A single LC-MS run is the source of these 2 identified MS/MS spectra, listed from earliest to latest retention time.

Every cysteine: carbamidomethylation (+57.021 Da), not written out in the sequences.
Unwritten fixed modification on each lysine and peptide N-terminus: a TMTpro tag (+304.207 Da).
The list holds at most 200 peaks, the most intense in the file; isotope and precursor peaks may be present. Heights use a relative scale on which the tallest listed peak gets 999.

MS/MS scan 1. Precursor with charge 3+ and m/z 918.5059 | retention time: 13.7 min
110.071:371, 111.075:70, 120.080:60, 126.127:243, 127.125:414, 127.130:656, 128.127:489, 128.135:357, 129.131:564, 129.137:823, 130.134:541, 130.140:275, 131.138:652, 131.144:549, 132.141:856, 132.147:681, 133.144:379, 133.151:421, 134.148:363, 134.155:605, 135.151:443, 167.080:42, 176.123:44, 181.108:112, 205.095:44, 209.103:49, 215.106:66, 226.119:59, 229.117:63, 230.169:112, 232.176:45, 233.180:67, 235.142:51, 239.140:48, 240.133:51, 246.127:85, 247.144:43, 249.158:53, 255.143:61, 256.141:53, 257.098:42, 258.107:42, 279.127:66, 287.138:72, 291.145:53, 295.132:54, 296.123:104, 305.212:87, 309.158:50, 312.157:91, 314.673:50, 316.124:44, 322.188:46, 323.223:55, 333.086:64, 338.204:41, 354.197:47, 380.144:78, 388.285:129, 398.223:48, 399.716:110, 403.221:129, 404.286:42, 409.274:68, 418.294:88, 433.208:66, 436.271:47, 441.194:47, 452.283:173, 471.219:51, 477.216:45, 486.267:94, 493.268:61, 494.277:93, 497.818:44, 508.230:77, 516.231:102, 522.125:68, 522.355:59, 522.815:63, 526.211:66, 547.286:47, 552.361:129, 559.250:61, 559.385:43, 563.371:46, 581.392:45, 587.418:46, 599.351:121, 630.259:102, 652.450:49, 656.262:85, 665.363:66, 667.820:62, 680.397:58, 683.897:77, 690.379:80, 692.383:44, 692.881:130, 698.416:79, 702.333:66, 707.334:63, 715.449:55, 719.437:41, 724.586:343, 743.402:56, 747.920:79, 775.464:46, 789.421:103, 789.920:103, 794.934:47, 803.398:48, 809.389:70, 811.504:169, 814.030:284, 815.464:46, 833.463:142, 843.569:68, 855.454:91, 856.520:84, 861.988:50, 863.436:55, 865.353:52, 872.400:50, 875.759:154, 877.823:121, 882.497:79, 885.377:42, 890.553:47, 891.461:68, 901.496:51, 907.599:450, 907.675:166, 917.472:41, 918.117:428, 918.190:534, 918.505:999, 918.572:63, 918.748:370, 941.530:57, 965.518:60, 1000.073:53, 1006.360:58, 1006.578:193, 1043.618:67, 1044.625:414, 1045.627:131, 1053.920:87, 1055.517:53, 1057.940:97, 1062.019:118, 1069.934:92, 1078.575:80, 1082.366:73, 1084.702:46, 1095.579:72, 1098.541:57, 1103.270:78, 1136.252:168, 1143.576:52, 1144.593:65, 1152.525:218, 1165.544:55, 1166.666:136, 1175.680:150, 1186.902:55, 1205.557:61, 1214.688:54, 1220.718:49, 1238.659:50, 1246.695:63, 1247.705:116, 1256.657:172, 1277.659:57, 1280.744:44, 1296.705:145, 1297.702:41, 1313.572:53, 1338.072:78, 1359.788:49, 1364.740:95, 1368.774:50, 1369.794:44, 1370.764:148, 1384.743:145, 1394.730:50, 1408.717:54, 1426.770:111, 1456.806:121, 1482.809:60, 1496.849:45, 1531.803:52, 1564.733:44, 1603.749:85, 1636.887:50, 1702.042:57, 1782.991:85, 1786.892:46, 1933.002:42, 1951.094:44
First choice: FFVLCGDLIHAMPGKPWR at M+1 (very likely)
Identified fragments: 890.553 [y4], 1044.625 [y6], 522.815 [y6(2+)], 1175.680 [y7], 1246.695 [y8], 692.383 [y9(2+)], 1496.849 [y10], 452.283 [b1], 599.351 [b2], 698.416 [b3], 811.504 [b4], 1143.576 [b7], 1256.657 [b8], 789.421 [b11(2+)], 882.497 [y13-18(2+)], 680.397 [b3-18], 1238.659 [b8-18], 110.071 [immonium H], 120.080 [immonium F], 305.212 [cleaved tag], 126.127 [tag reporter], 127.125 [tag reporter], 127.130 [tag reporter], 128.127 [tag reporter], 128.135 [tag reporter], 129.131 [tag reporter], 129.137 [tag reporter], 130.134 [tag reporter], 130.140 [tag reporter], 131.138 [tag reporter], 131.144 [tag reporter], 132.141 [tag reporter], 132.147 [tag reporter], 133.144 [tag reporter], 133.151 [tag reporter], 134.148 [tag reporter], 134.155 [tag reporter], 135.151 [tag reporter], 111.075 [immonium H M+1], 692.881 [y9(2+) M+1], 789.920 [b11(2+) M+1], 1045.627 [y6 M+1], 1247.705 [y8 M+1]

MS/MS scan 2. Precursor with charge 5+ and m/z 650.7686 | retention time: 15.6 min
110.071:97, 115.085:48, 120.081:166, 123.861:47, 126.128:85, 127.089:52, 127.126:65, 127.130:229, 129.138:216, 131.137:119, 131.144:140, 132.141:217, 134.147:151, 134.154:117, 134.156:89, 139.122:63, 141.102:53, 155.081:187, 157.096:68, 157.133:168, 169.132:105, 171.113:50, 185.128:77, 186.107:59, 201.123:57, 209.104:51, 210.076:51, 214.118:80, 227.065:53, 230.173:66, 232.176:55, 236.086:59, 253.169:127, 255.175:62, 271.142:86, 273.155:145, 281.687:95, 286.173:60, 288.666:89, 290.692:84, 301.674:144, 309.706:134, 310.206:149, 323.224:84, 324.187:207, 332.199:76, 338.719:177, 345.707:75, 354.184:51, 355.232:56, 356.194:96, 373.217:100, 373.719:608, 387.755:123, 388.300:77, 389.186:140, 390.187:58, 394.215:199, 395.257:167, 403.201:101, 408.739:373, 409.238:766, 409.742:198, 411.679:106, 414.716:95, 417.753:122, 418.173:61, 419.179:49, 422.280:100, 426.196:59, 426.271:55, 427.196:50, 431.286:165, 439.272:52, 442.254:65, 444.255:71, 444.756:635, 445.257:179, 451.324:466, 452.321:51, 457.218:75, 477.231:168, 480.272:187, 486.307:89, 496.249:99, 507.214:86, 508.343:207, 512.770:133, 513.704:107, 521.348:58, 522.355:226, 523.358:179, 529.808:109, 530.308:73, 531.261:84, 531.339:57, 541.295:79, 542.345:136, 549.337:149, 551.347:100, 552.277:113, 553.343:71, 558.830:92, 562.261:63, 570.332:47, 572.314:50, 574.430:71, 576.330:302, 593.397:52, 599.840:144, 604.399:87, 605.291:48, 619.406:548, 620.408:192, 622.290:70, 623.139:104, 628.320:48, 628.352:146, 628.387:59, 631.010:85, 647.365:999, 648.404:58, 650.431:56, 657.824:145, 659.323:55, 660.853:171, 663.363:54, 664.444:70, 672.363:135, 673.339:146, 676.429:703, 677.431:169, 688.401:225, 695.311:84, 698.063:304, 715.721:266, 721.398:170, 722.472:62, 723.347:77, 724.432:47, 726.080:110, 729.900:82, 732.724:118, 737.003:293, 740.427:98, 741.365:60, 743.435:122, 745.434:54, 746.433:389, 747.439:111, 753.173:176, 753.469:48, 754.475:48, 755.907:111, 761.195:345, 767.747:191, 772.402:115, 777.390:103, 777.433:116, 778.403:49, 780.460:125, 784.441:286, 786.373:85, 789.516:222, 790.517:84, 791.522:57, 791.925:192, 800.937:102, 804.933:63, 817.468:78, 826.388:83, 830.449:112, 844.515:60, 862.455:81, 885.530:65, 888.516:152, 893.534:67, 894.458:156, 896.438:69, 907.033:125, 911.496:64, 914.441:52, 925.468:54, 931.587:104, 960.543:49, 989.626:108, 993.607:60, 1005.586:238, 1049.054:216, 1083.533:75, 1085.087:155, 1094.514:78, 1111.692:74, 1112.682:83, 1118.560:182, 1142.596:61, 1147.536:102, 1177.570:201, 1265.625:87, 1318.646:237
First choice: AAEAVAAAVGTGATTAAVM[Oxidation]AAAGIAAIGPAK at M+1 (very likely)
Identified fragments: 451.324 [y1], 522.355 [y2], 619.406 [y3], 310.206 [y3(2+)], 676.429 [y4], 338.719 [y4(2+)], 789.516 [y5], 395.257 [y5(2+)], 931.587 [y7], 551.347 [y9(2+)], 576.330 [b3], 647.365 [b4], 746.433 [b5], 817.468 [b6], 888.516 [b7], 253.169 [y2-17(2+)], 214.118 [int. AAA], 271.142 [int. AAAG], 389.186 [int. AAVM[Oxidation]], 126.128 [tag reporter], 127.126 [tag reporter], 127.130 [tag reporter], 129.138 [tag reporter], 131.137 [tag reporter], 131.144 [tag reporter], 132.141 [tag reporter], 134.147 [tag reporter], 134.154 [tag reporter], 134.156 [tag reporter], 390.187 [int. AAVM[Oxidation] M+1], 523.358 [y2 M+1], 620.408 [y3 M+1], 677.431 [y4 M+1], 747.439 [b5 M+1], 790.517 [y5 M+1], 791.522 [y5 M+2]

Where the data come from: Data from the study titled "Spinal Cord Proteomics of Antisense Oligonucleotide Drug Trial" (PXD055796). Sample source (organism): Homo sapiens. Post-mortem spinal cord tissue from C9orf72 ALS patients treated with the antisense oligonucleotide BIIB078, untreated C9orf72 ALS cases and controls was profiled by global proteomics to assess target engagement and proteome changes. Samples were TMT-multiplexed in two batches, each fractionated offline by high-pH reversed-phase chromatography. Sample details: run type: fraction series; material: spinal cord tissue; extract: high-pH reversed-phase peptide fraction; fraction: 62. Digest: trypsin. Precursors were fragmented using HCD; instrument: Orbitrap Astral.